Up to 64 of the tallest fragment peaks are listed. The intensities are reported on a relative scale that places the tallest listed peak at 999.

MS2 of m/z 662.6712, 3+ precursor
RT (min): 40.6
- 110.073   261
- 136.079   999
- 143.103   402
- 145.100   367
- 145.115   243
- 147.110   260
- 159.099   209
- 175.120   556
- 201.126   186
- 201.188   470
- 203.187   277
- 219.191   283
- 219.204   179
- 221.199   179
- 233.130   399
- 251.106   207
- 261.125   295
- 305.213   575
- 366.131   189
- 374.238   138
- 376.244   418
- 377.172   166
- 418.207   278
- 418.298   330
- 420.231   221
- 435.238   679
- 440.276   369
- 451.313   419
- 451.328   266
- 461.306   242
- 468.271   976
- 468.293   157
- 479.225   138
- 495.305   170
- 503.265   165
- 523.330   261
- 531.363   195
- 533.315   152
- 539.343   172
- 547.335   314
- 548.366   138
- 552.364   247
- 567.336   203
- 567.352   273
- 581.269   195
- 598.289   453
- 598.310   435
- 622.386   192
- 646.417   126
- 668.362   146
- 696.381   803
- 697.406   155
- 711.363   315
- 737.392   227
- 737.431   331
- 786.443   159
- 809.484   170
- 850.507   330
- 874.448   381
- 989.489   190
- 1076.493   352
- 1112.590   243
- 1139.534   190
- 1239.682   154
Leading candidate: [+304.2054]-YVELTSDYIYPYR
Conf.: 0.99
Mods: an iTRAQ 8-plex tag on the N-terminus
Elemental formula: C87[13C]7H136N19[15N]O27
Bonds covered: 10 of 12
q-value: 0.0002
Precursor neutral mass: 1984.992 Da
Order taken from the database: Y8-I9, P11-Y12
Peak assignments: Y immonium (136.079), y1 (175.120), whole tag (305.213), int. SDY (366.131), y3-NH3 (418.207), y3 (435.238), a1 (440.276), b1 (468.271), a2 (539.343), b2 (567.352), y4-NH3 (581.269), y4 (598.289), b3 (696.381), b4 (809.484), y6 (874.448), y7 (989.489), y8 (1076.493), b7 (1112.590)

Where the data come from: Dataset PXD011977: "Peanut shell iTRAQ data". In terms of species, the sample is from Arachis hypogaea. Digestion of the proteins employed trypsin. MS used: TripleTOF 5600.